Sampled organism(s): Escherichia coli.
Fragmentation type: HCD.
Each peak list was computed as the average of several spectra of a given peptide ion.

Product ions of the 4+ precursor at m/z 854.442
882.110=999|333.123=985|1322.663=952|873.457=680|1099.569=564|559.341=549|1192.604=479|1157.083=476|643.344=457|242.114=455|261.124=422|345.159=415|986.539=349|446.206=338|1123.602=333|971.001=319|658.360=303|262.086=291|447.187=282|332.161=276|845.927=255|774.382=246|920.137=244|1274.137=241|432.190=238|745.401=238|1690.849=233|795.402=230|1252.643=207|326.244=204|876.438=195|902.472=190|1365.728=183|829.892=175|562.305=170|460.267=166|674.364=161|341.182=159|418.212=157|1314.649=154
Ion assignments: 882.110 y23^3+ | 333.123 int(TC(+57.02)A) | 1322.663 y23^2+ | 873.457 y7 | 1099.569 y19^2+ | 559.341 y4 | 1192.604 y21^2+ | 1157.083 y20^2+ | 261.124 int(PY) | 345.159 int(C(+57.02)AL) | 986.539 y8 | 446.206 int(TC(+57.02)AL) | 1123.602 y9 | 971.001 y16^2+ | 658.360 b6 | 262.086 int(TC(+57.02)) | 447.187 int(PYAN(+0.98)) | 332.161 int(PYA) | 845.927 y14^2+ | 1274.137 y22^2+ | 432.190 int(VTC(+57.02)A) | 745.401 y6 | 1690.849 y14 | 795.402 y21^3+ | 1252.643 y10 | 326.244 b3 | 902.472 y15^2+ | 1365.728 y11 | 562.305 y9^2+ | 460.267 y3 | 674.364 y5
Best hit: ILVTC(+57.02)ALPYAN(+0.98)GSIHLGHMLEHIQADVWVR (confidence 99%)
Chemical formula: C154H240N42O42S2; Calculated mass: 3413.7377 Da; Protein match: Methionine--tRNA ligase (metG, P00959); Position in protein: 8-37; Organism: Escherichia coli